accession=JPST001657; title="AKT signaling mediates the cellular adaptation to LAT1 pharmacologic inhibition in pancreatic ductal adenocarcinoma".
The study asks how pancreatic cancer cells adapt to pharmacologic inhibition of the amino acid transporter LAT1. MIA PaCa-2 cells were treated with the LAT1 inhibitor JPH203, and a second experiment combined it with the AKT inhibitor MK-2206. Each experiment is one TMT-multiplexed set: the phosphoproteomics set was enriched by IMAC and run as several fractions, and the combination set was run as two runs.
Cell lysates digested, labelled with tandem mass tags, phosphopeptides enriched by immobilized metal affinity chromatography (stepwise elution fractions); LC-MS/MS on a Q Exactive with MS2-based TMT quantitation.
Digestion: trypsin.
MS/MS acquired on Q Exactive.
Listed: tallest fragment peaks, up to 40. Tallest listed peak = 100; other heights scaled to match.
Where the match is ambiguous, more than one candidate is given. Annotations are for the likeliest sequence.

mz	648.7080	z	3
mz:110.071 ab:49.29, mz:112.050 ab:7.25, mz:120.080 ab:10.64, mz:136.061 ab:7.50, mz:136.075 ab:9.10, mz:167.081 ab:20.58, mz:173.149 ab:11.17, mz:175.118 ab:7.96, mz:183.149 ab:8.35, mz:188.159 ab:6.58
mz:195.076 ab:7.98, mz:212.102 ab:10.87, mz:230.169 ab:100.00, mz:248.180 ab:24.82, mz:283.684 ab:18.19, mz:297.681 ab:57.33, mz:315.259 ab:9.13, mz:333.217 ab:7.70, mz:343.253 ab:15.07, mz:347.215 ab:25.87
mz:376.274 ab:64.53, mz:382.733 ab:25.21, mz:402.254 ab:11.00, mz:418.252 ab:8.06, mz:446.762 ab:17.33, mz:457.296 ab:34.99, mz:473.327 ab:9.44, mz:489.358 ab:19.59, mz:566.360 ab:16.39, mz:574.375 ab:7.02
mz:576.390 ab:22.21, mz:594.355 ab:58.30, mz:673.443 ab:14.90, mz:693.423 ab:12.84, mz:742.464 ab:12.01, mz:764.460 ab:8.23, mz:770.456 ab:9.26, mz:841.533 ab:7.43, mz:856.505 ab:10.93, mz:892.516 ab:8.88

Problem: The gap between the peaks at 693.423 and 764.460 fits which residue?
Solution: Taking the difference yields 71.037, in agreement with alanine (A), residue mass 71.037.

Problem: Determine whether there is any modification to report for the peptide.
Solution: Yes, namely a TMT 6/10/11-plex tag on the N-terminus, phosphorylation on S10 and a TMT 6/10/11-plex tag on K14.

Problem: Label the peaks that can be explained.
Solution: 376.274 y1 +K[TMT6plex] | 489.358 y2 +L | 576.390 y3 +S | 673.443 y4 +P | 343.253 b1 +[TMT6plex]-L | 457.296 b2 +N | 594.355 b3 +H | 297.681 b3 2+ | 693.423 b4 +V | 347.215 b4 2+ | 764.460 b5 +A | 382.733 b5 2+ | 418.252 b6 2+ +A | 892.516 b7 +G | 446.762 b7 2+ | 742.464 y5-H3PO4 | 841.533 y6-H3PO4 | 315.259 a1 | 566.360 a3 | 110.071 imm H | 230.169 tag ion

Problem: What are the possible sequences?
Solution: [TMT6plex]-LNHVAAGLVS[Phospho]PSLK[TMT6plex]
Match confidence: near certain

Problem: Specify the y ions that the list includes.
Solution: y1, y2, y3 and y4.